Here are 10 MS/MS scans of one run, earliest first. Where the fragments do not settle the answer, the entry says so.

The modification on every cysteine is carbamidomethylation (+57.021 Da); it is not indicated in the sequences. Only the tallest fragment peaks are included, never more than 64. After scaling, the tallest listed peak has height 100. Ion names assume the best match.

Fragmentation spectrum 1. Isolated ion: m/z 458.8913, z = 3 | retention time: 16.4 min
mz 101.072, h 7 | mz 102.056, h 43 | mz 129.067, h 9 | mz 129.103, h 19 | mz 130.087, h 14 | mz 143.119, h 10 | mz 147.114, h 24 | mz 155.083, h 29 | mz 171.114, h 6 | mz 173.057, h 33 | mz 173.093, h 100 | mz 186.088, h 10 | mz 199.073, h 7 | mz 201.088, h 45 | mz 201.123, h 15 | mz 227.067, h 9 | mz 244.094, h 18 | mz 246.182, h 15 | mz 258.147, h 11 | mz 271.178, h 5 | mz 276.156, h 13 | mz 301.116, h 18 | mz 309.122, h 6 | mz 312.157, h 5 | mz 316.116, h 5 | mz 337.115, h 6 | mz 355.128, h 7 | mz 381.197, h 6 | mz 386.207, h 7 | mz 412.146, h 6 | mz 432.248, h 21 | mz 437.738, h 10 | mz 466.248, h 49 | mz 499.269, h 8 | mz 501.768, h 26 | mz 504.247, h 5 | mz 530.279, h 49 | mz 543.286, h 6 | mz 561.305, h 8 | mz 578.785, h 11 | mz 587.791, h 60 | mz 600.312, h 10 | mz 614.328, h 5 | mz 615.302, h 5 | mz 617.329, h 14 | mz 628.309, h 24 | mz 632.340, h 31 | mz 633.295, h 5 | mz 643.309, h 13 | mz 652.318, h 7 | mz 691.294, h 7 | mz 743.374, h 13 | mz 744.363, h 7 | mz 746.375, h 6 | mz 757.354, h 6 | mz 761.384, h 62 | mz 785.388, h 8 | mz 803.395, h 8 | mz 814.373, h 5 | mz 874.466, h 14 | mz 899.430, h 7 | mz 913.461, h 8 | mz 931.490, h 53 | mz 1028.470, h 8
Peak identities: 147.11 = y1 +K | 276.16 = y2 +E | 561.31 = y4 +RE | 632.34 = y5 +A | 761.38 = y6 +E | 381.20 = y6++ | 874.47 = y7 +L | 437.74 = y7++ | 931.49 = y8 +G | 466.25 = y8++ | 501.77 = y9++ +A | 530.28 = y10++ +G | 587.79 = y11++ +D | 652.32 = y12++ +E | 201.09 = b2 +AE | 316.12 = b3 +D | 129.10 = y1-H2O | 130.09 = y1-NH3 | 258.15 = y2-H2O | 543.29 = y4-H2O | 614.33 = y5-H2O | 743.37 = y6-H2O | 744.36 = y6-NH3 | 578.79 = y11-H2O++ | 643.31 = y12-H2O++ | 355.13 = b4-H2O | 173.09 = a2 | 101.07 = internal-GA-CO | 129.07 = internal-GA | 143.12 = internal-GL-CO | 171.11 = internal-GL | 173.06 = internal-DG | 186.09 = internal-GAG | 244.09 = internal-DGA | 301.12 = internal-DGAG | 102.06 = imm E
Ranked matches:
  AEDGAGLEAREEK (almost certain, 99%)
Modifications: none
Observed mass: 1373.652 Da
Stretches of unproven order: R10-E11
Probably co-isolated: DLRGGEEGQGEVK, charge 3, m/z 458.56; its peaks: 246.18 = y2 | 432.25 = y4 | 499.27 = b5 | 617.33 = y6 | 628.31 = b6 | 746.38 = y7 | 757.35 = b7 | 814.37 = b8

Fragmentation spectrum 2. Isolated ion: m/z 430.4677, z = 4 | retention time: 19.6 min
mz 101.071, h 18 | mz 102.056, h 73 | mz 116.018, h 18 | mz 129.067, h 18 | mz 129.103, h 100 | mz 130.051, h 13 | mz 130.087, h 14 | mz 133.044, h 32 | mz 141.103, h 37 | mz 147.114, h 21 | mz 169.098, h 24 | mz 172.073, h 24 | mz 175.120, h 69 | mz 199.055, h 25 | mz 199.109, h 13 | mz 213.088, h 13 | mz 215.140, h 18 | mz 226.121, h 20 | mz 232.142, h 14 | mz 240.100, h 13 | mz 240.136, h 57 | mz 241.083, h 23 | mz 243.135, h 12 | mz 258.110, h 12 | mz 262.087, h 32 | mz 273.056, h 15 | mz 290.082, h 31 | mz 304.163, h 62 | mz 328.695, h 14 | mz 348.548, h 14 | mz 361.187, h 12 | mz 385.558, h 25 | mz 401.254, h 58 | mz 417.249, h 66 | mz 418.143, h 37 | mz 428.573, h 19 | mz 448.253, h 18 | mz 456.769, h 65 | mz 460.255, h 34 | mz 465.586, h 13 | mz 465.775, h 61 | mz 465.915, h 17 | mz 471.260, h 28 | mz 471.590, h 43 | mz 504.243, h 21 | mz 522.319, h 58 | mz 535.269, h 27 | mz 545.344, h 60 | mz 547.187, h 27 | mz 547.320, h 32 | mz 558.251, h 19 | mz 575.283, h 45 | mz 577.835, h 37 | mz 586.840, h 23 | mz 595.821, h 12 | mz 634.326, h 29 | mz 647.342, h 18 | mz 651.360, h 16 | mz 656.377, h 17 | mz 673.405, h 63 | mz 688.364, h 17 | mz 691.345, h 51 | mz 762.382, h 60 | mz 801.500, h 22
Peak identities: 175.12 = y1 +R | 304.16 = y2 +E | 417.25 = y3 +L | 545.34 = y4 +K | 673.41 = y5 +Q | 801.50 = y6 +K | 401.25 = y6++ | 465.78 = y7++ +E | 522.32 = y8++ +L | 348.55 = y8+++ | 586.84 = y9++ +E | 651.36 = y10++ +E | 290.08 = b2 +CE | 418.14 = b3 +Q | 547.19 = b4 +E | 656.38 = y5-NH3 | 328.70 = y5-NH3++ | 456.77 = y7-H2O++ | 577.84 = y9-H2O++ | 133.04 = a1 | 262.09 = a2 | 215.14 = internal-EL-CO | 240.10 = internal-EQ-H2O | 243.14 = internal-EL | 258.11 = internal-EQ | 101.07 = imm Q | 102.06 = imm E
Ranked matches:
  CEQEELEKQKLER (almost certain, 99%)
Modifications: only the fixed ones
Observed mass: 1717.842 Da
Stretches of unproven order: C1-E2

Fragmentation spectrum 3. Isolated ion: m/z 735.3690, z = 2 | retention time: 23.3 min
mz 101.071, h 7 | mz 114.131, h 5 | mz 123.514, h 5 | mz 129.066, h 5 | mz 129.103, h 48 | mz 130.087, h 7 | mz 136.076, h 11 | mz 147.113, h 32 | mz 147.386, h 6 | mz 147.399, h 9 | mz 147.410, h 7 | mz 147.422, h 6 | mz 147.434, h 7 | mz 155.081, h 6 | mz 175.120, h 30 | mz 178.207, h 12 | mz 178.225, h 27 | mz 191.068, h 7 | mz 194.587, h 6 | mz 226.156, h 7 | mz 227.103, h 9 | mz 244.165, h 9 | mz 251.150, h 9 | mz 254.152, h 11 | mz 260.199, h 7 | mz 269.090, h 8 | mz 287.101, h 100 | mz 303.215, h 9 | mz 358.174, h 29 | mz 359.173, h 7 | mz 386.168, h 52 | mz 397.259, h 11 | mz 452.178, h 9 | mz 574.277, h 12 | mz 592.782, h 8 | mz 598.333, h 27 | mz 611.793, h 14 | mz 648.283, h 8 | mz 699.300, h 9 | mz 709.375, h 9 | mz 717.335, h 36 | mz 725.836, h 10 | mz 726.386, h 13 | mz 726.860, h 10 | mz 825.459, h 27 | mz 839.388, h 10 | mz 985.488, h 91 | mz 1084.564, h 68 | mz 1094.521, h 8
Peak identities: 147.11 = y1 +K | 260.20 = y2 +L | 397.26 = y3 +H | 598.33 = y5 +SN | 726.39 = y6 +Q | 825.46 = y7 +V | 985.49 = y8 +C | 1084.56 = y9 +V | 287.10 = b3 +DGN | 386.17 = b4 +V | 129.10 = y1-H2O | 130.09 = y1-NH3 | 709.38 = y6-NH3 | 269.09 = b3-H2O | 358.17 = a4 | 726.86 = parent-NH3++ | 251.15 = internal-HL | 359.17 = internal-VVC | 101.07 = imm Q
Ranked matches:
  DGNVVCVQSNHLK (almost certain, 99%)
Modifications: only the fixed ones
Observed mass: 1468.723 Da
Stretches of unproven order: D1-N3, S9-N10

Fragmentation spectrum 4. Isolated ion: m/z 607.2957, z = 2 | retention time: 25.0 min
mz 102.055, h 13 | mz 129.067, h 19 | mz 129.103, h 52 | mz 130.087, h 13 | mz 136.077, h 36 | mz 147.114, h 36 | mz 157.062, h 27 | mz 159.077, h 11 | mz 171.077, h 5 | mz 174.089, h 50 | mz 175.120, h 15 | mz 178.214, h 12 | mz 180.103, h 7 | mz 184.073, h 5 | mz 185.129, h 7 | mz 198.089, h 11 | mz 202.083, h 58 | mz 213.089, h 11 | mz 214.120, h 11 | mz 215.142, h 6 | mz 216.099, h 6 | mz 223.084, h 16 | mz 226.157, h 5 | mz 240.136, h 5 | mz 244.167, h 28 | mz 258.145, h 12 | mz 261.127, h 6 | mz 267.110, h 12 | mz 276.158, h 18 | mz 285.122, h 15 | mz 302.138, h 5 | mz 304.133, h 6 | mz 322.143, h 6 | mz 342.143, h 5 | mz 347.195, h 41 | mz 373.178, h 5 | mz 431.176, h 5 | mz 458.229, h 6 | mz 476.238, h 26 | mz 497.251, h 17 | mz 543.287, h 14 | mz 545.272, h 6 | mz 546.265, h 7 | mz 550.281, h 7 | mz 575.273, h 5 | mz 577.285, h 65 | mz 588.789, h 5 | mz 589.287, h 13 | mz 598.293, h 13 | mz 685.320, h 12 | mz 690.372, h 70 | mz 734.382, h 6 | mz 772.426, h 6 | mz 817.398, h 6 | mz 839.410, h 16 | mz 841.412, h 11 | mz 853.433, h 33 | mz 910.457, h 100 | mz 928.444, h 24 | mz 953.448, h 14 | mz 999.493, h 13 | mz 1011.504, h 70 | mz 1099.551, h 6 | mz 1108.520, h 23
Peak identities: no assignments
Ranked matches: no peptide assigned
Observed mass: 1212.577 Da

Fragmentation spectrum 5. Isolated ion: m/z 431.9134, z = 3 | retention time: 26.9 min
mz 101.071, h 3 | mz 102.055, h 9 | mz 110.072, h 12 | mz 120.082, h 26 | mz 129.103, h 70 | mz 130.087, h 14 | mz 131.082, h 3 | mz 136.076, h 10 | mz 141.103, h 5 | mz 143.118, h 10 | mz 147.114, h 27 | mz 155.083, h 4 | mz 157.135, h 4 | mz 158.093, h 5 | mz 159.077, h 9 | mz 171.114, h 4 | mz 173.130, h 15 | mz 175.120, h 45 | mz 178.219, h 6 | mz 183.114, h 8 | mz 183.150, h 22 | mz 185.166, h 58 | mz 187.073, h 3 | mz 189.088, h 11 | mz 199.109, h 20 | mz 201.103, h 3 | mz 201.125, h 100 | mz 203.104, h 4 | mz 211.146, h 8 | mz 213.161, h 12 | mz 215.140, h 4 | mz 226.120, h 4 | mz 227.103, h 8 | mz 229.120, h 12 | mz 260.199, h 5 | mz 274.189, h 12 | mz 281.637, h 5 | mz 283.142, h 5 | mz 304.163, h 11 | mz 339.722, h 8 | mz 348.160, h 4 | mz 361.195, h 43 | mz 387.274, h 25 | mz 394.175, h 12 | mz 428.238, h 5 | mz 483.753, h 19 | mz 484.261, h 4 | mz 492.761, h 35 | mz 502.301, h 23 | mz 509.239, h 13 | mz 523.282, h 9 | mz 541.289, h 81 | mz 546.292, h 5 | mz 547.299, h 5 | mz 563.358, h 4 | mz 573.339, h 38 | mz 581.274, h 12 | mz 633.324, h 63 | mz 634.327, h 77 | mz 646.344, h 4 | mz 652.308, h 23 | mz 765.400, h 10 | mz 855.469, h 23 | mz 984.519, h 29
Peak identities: no assignments
Ranked matches: none found
Observed mass: 1292.718 Da

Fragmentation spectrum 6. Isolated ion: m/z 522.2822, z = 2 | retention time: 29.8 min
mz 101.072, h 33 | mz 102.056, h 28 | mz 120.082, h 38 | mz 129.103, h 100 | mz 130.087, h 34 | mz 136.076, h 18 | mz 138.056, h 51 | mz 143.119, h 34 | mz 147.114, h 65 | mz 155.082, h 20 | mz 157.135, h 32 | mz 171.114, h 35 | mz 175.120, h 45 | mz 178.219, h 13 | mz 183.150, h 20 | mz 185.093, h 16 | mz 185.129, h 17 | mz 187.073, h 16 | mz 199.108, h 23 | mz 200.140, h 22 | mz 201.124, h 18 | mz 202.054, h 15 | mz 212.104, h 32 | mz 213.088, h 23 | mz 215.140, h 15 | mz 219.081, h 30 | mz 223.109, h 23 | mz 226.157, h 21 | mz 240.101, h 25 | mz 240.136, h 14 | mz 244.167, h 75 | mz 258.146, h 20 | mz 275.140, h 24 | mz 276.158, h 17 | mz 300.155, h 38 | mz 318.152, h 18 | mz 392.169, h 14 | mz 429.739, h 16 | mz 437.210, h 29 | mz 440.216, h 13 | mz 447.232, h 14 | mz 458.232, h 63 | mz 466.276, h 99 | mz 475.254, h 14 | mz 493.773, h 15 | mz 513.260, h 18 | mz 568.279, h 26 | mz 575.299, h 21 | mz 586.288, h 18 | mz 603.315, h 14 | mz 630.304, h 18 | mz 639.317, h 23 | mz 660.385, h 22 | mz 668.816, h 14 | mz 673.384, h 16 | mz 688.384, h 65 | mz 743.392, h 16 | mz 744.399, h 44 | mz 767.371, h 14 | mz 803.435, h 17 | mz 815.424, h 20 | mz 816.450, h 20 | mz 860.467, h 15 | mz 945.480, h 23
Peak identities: no assignments
Ranked matches: not identified
Observed mass: 1042.550 Da

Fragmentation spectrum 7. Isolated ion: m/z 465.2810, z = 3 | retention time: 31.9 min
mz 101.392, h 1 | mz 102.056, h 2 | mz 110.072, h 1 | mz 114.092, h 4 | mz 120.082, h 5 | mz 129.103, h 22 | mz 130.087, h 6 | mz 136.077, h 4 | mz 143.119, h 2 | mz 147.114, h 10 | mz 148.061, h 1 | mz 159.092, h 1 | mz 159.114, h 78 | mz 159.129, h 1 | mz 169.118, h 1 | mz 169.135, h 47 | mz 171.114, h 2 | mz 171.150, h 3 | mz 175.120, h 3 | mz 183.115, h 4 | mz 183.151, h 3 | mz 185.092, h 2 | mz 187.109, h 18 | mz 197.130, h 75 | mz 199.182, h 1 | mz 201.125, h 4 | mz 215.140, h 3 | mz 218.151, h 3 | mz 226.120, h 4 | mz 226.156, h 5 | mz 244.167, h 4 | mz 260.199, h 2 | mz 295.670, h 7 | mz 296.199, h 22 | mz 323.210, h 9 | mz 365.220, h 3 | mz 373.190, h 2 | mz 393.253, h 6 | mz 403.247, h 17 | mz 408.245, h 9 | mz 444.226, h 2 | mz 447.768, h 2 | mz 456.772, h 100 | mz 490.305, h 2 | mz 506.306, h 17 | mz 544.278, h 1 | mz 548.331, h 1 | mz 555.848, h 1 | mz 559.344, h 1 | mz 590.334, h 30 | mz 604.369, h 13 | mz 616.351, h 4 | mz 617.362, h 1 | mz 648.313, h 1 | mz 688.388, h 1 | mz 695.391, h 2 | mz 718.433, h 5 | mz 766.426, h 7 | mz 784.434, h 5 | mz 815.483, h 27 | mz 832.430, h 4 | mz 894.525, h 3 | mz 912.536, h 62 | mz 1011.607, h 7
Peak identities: 147.11 = y1 +K | 218.15 = y2 +A | 365.22 = y3 +F | 183.12 = y3++ | 590.33 = y5 +PQ | 295.67 = y5++ | 718.43 = y6 +K | 815.48 = y7 +P | 408.25 = y7++ | 912.54 = y8 +P | 456.77 = y8++ | 1011.61 = y9 +V | 506.31 = y9++ | 555.85 = y10++ +V | 604.37 = y11++ +P | 403.25 = y11+++ | 187.11 = b2 +SV | 129.10 = y1-H2O | 130.09 = y1-NH3 | 201.13 = y2-NH3 | 159.11 = a2 | 169.14 = internal-VP-CO | 197.13 = internal-VP | 226.12 = internal-PQ | 226.16 = internal-PK | 296.20 = internal-VPV | 323.21 = internal-PPK | 373.19 = internal-PQF | 393.25 = internal-PVVP | 444.23 = internal-PQFA | 490.31 = internal-PVVPP | 548.33 = internal-PPKPQ | 695.39 = internal-PPKPQF | 120.08 = imm F
Ranked matches:
  SVPVVPPKPQFAK (almost certain, 99%)
Modifications: none
Observed mass: 1392.821 Da
Stretches of unproven order: S1-V2, P9-Q10

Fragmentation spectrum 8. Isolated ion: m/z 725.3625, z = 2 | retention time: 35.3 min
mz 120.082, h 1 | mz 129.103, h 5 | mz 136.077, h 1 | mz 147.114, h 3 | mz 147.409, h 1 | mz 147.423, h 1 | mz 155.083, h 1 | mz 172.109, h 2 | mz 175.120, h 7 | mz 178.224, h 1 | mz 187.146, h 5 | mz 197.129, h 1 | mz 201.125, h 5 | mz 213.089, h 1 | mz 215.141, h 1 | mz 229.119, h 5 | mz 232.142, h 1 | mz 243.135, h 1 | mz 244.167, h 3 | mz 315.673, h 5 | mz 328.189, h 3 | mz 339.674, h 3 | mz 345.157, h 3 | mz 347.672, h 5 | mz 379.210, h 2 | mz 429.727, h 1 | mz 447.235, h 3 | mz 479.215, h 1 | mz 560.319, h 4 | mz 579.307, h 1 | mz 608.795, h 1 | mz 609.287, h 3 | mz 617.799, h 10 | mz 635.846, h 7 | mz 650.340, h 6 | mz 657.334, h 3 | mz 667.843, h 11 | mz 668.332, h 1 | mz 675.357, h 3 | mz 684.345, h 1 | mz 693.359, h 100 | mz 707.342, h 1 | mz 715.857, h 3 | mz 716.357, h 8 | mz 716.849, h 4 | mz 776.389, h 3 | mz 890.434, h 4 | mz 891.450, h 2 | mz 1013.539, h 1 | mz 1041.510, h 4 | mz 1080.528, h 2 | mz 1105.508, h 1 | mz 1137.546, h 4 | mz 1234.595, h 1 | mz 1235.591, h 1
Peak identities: no assignments
Ranked matches: unknown
Observed mass: 1448.710 Da

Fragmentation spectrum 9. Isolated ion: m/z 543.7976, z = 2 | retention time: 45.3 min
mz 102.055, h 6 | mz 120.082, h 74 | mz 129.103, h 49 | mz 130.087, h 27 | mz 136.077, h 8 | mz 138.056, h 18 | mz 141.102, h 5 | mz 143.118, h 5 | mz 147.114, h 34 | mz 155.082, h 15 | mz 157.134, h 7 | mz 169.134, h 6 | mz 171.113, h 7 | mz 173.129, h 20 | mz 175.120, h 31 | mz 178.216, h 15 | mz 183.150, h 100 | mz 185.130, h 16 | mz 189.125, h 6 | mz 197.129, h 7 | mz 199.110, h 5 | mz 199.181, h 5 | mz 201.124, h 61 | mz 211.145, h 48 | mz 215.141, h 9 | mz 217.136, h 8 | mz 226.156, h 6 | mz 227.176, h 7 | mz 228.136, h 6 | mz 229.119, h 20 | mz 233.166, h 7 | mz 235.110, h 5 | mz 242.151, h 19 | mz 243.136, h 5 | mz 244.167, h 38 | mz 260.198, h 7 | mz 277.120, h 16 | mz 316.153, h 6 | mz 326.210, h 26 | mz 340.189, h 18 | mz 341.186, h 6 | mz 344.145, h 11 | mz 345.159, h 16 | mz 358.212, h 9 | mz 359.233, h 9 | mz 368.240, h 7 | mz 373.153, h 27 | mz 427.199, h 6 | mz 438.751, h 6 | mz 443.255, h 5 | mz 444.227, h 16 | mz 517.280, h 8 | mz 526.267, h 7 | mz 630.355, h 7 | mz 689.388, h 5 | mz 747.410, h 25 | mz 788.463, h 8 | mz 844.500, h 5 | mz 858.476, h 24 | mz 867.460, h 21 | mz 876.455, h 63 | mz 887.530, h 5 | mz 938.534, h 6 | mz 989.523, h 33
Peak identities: no assignments
Ranked matches: no peptide assigned
Observed mass: 1085.581 Da

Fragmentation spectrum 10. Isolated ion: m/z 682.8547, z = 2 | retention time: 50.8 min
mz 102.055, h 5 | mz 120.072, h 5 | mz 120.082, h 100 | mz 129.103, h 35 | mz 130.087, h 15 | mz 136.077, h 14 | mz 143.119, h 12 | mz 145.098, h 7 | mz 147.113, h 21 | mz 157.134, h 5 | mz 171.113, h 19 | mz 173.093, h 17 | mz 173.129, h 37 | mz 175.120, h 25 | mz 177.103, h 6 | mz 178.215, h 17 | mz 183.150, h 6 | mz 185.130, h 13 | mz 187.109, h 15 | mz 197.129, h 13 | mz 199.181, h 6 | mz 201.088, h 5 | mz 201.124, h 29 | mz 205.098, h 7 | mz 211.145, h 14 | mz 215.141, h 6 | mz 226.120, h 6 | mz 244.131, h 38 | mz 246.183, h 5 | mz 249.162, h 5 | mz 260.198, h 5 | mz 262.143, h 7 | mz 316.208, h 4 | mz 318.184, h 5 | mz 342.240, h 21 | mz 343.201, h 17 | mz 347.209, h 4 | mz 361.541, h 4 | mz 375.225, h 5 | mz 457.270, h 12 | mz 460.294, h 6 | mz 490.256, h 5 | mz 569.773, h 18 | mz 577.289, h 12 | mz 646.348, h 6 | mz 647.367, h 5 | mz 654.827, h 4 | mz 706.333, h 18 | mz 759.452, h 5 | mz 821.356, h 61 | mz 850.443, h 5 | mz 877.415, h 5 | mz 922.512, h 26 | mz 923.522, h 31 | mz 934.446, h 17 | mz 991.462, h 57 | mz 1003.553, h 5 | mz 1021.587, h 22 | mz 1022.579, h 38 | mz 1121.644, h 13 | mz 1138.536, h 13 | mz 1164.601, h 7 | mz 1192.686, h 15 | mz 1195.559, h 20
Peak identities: no assignments
Ranked matches: no reliable match
Observed mass: 1363.695 Da

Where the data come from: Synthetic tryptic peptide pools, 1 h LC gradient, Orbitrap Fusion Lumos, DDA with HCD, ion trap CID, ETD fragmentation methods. The sample: run type: standard; material: synthetic tryptic peptide pool. MS/MS fragmentation: HCD. The sample consists of synthetic peptides.